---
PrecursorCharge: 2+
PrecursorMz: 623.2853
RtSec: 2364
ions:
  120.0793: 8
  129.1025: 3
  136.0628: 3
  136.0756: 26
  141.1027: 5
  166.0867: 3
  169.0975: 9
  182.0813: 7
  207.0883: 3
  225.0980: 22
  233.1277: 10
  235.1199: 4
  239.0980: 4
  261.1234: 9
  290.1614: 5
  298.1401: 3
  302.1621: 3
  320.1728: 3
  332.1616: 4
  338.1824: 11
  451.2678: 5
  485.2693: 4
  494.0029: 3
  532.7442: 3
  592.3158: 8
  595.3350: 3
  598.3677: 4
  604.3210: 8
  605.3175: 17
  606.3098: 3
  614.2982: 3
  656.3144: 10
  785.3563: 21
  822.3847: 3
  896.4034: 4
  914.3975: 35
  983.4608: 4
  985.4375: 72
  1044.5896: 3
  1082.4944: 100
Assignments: [(182.0813, "y1 +Y"), (338.1824, "y2 +R"), (656.3144, "y5 +NGF"), (785.3563, "y6 +E"), (914.3975, "y7 +E"), (985.4375, "y8 +A"), (1082.4944, "y9 +P"), (261.1234, "b2 +YP"), (332.1616, "b3 +A"), (532.7442, "b9 2+"), (320.1728, "y2-H2O"), (233.1277, "a2"), (141.1027, "PA-CO internal"), (169.0975, "PA internal"), (298.1401, "PAE internal"), (120.0793, "imm(F)"), (136.0756, "imm(Y)")]
Proposed sequence: YPAEENGFRY
ID confidence: 99%
Modified residues: none | Theoretical neutral mass: 1244.5462 Da | Explained intensity: 74% | Backbone bonds with an ion: 7 of 9 | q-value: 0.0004 | From protein: Autophagy protein 5 (ATG5, Q9H1Y0) | Organism: Homo sapiens | Precursor neutral mass: 1244.556 Da | Residues the ladder does not order: N6-F8

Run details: Derived from Homo sapiens. Sample details: strain: C1R.B*35:01; material: B-lymphoblastoid cells; genotype: transfected with HLA-B*35:01; treatment: uninfected; extract: HLA class I peptides immunopurified with W6/32 antibody; fraction: pool 6. Take into account that no protease digestion was applied to these peptides. Spectra from Q Exactive.